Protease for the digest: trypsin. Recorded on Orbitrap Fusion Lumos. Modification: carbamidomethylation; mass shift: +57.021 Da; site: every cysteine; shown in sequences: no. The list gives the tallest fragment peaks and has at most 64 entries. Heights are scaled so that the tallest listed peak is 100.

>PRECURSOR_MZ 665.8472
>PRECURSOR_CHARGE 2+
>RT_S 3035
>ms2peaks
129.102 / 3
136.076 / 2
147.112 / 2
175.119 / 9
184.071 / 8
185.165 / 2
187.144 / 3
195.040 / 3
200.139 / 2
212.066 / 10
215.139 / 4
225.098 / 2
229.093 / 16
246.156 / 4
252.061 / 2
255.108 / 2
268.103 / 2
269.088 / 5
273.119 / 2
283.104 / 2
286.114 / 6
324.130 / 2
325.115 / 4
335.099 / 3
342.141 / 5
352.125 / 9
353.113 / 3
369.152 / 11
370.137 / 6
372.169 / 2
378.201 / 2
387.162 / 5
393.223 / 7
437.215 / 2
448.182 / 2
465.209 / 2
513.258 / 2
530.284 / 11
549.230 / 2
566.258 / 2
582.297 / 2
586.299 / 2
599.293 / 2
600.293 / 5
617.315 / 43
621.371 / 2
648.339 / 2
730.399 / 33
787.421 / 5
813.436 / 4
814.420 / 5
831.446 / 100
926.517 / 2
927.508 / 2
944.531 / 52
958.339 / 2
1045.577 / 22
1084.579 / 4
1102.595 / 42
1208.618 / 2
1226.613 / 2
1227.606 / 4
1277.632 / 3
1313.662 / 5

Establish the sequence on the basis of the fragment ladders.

The neutral mass is 1329.680 Da for the 2+ precursor at m/z 665.8472.

For the y series, read from the C-terminus and start from water plus a proton (19.018):
y1 175.119: +156.101 = R
y2 246.156: +71.037 = A
y3 393.223: +147.067 = F
y4 530.284: +137.061 = H
y5 617.315: +87.031 = S
y6 730.399: +113.084 = L/I
y7 831.446: +101.047 = T
y8 944.531: +113.085 = L/I
y9 1045.577: +101.046 = T
y10 1102.595: +57.018 = G
Last y -> MH+ (whole peptide): 228.09 = a gap that fits D + L/I, or E + V, or M + P, or N + N (order open)

b ions: N-terminus first, starting mass one proton (1.007):
b2 229.093: +228.086 = a gap that fits M + P, or N + N (order open)
b3 286.114: +57.021 = G
b4 387.162: +101.048 = T

From these steps alone: (228.086 Da)GTLTLSHFAR. Mass does not tell L from I, so L stands for either.

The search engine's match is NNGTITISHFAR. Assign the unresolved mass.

228.086 = NN (calculated 228.086)
Total: 1329.679 Da calculated, 1329.680 Da from the precursor.

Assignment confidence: 0.99
Fragment annotation:
175.119 → y1
187.144 → internal TI-CO
212.066 → b2-NH3
215.139 → internal TI
225.098 → internal SH
229.093 → b2
246.156 → y2
255.108 → internal NGT-H2O
268.103 → b3-H2O
269.088 → b3-NH3
273.119 → internal NGT
286.114 → b3
369.152 → b4-H2O
370.137 → b4-NH3
387.162 → b4
393.223 → y3
513.258 → y4-NH3
530.284 → y4
600.293 → y5-NH3
617.315 → y5
730.399 → y6
813.436 → y7-H2O
814.420 → y7-NH3
831.446 → y7
926.517 → y8-H2O
927.508 → y8-NH3
944.531 → y8
1045.577 → y9
1084.579 → y10-H2O
1102.595 → y10